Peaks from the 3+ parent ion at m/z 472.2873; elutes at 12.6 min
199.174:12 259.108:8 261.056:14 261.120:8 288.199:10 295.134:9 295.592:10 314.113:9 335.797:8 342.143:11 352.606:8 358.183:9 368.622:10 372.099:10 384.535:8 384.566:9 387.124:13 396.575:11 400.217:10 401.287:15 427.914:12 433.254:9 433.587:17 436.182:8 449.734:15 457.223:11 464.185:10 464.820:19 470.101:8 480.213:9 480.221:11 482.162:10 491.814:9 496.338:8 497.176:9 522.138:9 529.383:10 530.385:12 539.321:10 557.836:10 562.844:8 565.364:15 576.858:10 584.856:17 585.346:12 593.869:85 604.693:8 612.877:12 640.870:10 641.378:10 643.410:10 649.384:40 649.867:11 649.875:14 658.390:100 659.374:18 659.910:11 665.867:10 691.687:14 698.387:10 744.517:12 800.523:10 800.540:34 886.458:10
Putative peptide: VEGNSKGTLKILR - 99%
Molecular formula: C61H111N19O19
Theoretical neutral mass: 1413.8304 Da
Error: +6.9 ppm
What each peak is:
199.174 12 n/a
259.108 8 n/a
261.056 14 n/a
261.120 8 n/a
288.199 10 n/a
295.134 9 n/a
295.592 10 n/a
314.113 9 n/a
335.797 8 n/a
342.143 11 n/a
352.606 8 n/a
358.183 9 n/a
368.622 10 n/a
372.099 10 n/a
384.535 8 n/a
384.566 9 n/a
387.124 13 n/a
396.575 11 n/a
400.217 10 n/a
401.287 15 y3
427.914 12 n/a
433.254 9 n/a
433.587 17 n/a
436.182 8 n/a
449.734 15 n/a
457.223 11 n/a
464.185 10 n/a
464.820 19 y8^2
470.101 8 n/a
480.213 9 n/a
480.221 11 n/a
482.162 10 n/a
491.814 9 n/a
496.338 8 n/a
497.176 9 n/a
522.138 9 n/a
529.383 10 y4
530.385 12 n/a
539.321 10 n/a
557.836 10 n/a
562.844 8 n/a
565.364 15 y10^2
576.858 10 n/a
584.856 17 y11-H2O^2
585.346 12 n/a
593.869 85 y11^2
604.693 8 n/a
612.877 12 n/a
640.870 10 n/a
641.378 10 n/a
643.410 10 n/a
649.384 40 y12-H2O^2
649.867 11 n/a
649.875 14 y12-NH3^2
658.390 100 y12^2
659.374 18 n/a
659.910 11 n/a
665.867 10 n/a
691.687 14 n/a
698.387 10 n/a
744.517 12 n/a
800.523 10 n/a
800.540 34 y7
886.458 10 b9

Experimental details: Species sampled: Mus musculus. Sample details: material: plasma; extract: endogenous peptide extract. Digestion: none; peptides measured without protease treatment. Tandem mass spectra were obtained on timsTOF HT.